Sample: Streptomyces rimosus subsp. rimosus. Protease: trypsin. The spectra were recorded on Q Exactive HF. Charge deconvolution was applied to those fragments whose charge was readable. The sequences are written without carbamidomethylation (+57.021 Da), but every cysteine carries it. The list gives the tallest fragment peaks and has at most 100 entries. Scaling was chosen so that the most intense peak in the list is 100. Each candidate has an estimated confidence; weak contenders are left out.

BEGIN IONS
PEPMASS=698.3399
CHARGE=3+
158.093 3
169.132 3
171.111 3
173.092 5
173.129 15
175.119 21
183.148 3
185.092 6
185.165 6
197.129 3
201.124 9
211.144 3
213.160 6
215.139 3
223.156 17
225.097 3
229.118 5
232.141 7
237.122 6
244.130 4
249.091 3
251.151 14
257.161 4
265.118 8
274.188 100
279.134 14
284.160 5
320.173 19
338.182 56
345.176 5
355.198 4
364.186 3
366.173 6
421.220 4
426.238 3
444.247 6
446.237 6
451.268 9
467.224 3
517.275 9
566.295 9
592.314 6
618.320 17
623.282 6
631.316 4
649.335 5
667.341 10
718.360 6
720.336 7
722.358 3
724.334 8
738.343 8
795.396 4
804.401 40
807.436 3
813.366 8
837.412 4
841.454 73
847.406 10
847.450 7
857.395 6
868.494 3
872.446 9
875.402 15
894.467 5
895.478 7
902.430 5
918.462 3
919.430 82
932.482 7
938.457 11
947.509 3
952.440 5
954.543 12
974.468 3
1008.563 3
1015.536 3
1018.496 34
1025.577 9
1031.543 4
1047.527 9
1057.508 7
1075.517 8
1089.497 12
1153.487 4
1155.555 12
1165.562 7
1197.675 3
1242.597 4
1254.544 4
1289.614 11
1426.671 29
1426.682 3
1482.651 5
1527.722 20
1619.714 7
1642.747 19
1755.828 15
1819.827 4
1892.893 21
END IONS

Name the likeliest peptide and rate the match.
1. SLHIDTPSSHVDWTAGDVR [secure]

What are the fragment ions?
175.119	y1
274.188	y2
446.237	y4
517.275	y5
618.320	y6
804.401	y7
919.430	y8
1018.496	y9
1155.555	y10
1242.597	y11
1426.671	y13
1527.722	y14
1642.747	y15
1755.828	y16
1892.893	y17
201.124	b2
338.182	b3
451.268	b4
566.295	b5
667.341	b6
938.457	b9
1075.517	b10
1289.614	b12
738.343	b13^2+
1819.827	b17
158.093	y1-17
257.161	y2-17
813.366	y15-17^2+
320.173	b3-18
649.335	b6-18
1057.508	b10-18
173.129	a2
1047.527	a10
173.092	int. TA
185.092	int. PS
223.156	int. LH-28
225.097	int. SH
229.118	int. ID
251.151	int. LH
467.224	int. HIDT
623.282	int. PSSHVD